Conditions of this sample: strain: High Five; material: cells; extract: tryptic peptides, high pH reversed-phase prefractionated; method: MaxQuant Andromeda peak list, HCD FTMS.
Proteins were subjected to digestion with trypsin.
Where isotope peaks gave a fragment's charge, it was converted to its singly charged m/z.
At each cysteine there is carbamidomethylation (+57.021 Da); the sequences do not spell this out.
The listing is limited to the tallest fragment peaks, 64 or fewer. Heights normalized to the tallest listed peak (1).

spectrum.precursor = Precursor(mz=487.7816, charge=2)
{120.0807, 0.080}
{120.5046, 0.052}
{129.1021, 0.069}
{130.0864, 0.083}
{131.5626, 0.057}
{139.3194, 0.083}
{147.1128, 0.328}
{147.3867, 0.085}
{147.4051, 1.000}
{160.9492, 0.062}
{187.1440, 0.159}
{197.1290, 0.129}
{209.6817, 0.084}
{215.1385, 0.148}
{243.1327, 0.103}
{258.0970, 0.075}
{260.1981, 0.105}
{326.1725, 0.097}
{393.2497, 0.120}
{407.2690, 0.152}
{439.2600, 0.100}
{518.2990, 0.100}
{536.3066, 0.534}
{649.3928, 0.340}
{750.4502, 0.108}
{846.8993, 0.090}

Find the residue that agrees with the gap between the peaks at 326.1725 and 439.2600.
Subtraction gives 113.0875, which matches the residue mass of leucine or isoleucine (L/I) (113.0841).

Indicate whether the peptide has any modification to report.
Yes. Modification entry: cyclisation to pyroglutamate on the N-terminus.

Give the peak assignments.
147.1128  y1 +K
260.1981  y2 +I
407.2690  y3 +F
536.3066  y4 +E
649.3928  y5 +L
750.4502  y6 +T
326.1725  b3 +[Gln->pyro-Glu]-QLT
439.2600  b4 +L
129.1021  y1-18
130.0864  y1-17
518.2990  y4-18
197.1290  a2
187.1440  internal-LT-28
215.1385  internal-LT
243.1327  internal-LE
120.0807  immonium F

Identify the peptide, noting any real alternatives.
[Gln->pyro-Glu]-QLTLEFIK (very high)

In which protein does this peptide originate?
Speckle-type POZ protein-like (LOC118271094, A0A9R0D7D1, Spodoptera frugiperda), residues 333 to 340 (other genes whose proteins hold it: 2).

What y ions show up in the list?
y1, y2, y3, y4, y5 and y6.